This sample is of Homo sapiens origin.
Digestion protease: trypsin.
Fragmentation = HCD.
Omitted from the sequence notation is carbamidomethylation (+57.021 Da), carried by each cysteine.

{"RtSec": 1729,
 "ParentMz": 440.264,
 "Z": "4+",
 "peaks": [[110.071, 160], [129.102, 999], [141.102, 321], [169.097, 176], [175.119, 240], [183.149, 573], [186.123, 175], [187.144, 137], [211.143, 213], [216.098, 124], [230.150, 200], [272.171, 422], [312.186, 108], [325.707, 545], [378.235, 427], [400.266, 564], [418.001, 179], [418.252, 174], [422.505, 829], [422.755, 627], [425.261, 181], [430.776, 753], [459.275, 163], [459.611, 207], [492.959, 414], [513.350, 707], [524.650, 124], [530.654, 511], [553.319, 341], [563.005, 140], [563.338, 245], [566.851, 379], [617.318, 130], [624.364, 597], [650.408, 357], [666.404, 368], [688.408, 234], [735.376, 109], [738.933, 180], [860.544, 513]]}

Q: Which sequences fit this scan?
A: APLTKDSGKPLHIKPR
P(correct): 99%
Lower-ranked matches: none found

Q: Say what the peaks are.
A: 422.51 [y15(4+)]; 430.78 [y7(2+)]; 513.35 [y4]; 422.76 [y15(4+) iso1]; 624.36 [y11(2+)]; 183.15 [int. PL-CO]; 400.27 [y3]; 325.71 [y5(2+)]; 860.54 [y7]; 530.65 [y14(3+)]; 378.24 [y10(3+)]; 272.17 [y2]; 492.96 [y13(3+)]; 566.85 [y10(2+)]; 650.41 [y5]; 141.10 [a2]; 563.34 [y15(3+) iso1]; 175.12 [y1]; 688.41 [y12(2+)]; 211.14 [int. PL]; 459.61 [y12(3+) iso1]; 230.15 [int. TK]; 738.93 [y13(2+)]; 169.10 [b2]; 186.12 [int. GK]; 459.28 [y12(3+)]; 110.07 [immonium H]; 563.01 [y15(3+)]